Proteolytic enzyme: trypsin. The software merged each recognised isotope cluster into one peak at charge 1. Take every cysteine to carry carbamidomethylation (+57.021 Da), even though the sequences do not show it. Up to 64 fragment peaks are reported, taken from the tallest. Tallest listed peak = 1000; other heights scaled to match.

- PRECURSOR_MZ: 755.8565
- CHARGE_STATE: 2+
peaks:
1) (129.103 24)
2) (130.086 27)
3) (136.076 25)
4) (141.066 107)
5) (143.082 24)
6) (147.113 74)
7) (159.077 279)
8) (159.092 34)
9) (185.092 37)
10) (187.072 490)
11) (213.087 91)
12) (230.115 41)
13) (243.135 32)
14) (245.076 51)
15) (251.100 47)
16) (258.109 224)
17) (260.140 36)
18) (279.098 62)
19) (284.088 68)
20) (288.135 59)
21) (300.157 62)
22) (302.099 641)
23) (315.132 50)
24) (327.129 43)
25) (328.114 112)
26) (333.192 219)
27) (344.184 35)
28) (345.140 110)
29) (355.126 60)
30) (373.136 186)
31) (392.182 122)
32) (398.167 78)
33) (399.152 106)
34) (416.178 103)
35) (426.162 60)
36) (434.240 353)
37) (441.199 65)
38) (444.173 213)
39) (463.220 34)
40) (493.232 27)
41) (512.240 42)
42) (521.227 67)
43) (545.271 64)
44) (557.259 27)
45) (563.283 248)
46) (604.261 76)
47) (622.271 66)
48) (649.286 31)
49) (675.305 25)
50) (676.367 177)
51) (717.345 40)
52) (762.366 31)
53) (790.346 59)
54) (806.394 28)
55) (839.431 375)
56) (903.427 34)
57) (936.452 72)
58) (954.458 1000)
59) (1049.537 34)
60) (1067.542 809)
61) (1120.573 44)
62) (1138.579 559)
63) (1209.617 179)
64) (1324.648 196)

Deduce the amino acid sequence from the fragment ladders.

The precursor appears at m/z 755.8565 with charge 2+; its neutral mass is 1509.698 Da.

The y ladder begins at 19.018 (water plus a proton) and is read from the C-terminus:
y1 147.113: +128.095 = K
y2 333.192: +186.079 = W
y3 434.240: +101.048 = T
y4 563.283: +129.043 = E
y5 676.367: +113.084 = L/I
y6 839.431: +163.064 = Y
y7 954.458: +115.027 = D
y8 1067.542: +113.084 = L/I
y9 1138.579: +71.037 = A
y10 1209.617: +71.038 = A
y11 1324.648: +115.031 = D
Final y -> MH+: 186.06 = a gap that fits A + D, or E + G (order open)

From the N-terminus, the b series, with one proton (1.007) as its origin:
b(n) 187.072: +186.065 = a gap that fits W, or A + D, or E + G (order open)
b(n) 302.099: +115.027 = D
b(n) 373.136: +71.037 = A
b(n) 444.173: +71.037 = A
b(n) 557.259: +113.086 = L/I

Sequence with mass gaps: <186.065>DAALDYLETWK. Mass does not tell L from I, so L stands for either.

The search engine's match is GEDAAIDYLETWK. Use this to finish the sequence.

- GE: calculated 186.064, observed 186.065
Its calculated mass is 1509.699 Da, and the precursor gives 1509.698.

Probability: 0.99
Interpreted peaks:
mz,ion
147.113,y1
333.192,y2
434.240,y3
563.283,y4
676.367,y5
839.431,y6
954.458,y7
1067.542,y8
1138.579,y9
1209.617,y10
1324.648,y11
187.072,b2
302.099,b3
373.136,b4
444.173,b5
557.259,b6
129.103,y1-H2O
130.086,y1-NH3
545.271,y4-H2O
936.452,y7-H2O
1049.537,y8-H2O
1120.573,y9-H2O
284.088,b3-H2O
355.126,b4-H2O
426.162,b5-H2O
159.077,a2
345.140,a4
416.178,a5
143.082,int. AA
243.135,int. LE
245.076,int. ED
251.100,int. DY-CO
258.109,int. DAA
260.140,int. TW-CO
279.098,int. DY
288.135,int. TW
300.157,int. AID
344.184,int. LET
392.182,int. IDY
463.220,int. AIDY
521.227,int. DYLE
136.076,imm. Y
159.092,imm. W